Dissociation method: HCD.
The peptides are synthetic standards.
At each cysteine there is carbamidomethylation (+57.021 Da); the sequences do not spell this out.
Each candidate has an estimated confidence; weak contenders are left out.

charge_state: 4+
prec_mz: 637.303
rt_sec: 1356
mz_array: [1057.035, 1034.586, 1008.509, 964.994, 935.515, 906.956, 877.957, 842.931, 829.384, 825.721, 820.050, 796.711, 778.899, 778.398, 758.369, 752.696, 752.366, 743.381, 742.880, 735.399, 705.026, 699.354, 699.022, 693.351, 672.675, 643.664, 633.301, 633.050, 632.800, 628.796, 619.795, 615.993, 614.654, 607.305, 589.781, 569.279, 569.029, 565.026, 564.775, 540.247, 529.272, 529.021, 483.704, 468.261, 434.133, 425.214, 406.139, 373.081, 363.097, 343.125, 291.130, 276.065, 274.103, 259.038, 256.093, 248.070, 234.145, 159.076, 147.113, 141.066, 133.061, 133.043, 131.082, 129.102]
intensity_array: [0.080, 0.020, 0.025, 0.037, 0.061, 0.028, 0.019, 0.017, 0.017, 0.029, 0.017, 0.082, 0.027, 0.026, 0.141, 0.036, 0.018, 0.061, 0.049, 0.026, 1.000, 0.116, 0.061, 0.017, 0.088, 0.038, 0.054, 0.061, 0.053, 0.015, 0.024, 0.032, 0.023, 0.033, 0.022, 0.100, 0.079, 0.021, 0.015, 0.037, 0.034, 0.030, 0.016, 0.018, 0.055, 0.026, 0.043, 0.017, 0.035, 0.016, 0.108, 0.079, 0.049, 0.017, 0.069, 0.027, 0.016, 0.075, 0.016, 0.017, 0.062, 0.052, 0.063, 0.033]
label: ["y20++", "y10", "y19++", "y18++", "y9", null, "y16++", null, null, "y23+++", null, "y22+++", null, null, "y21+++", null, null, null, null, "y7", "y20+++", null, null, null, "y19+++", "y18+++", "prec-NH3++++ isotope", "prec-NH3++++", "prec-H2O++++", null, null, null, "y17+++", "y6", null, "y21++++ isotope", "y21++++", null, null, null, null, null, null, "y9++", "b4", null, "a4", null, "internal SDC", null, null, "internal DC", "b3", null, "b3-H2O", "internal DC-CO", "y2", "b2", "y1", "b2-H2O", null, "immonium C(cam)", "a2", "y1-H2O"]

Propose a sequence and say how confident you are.
#1 ASDCPSSSNNHQNLVSLKTNSASK: near certain, 99%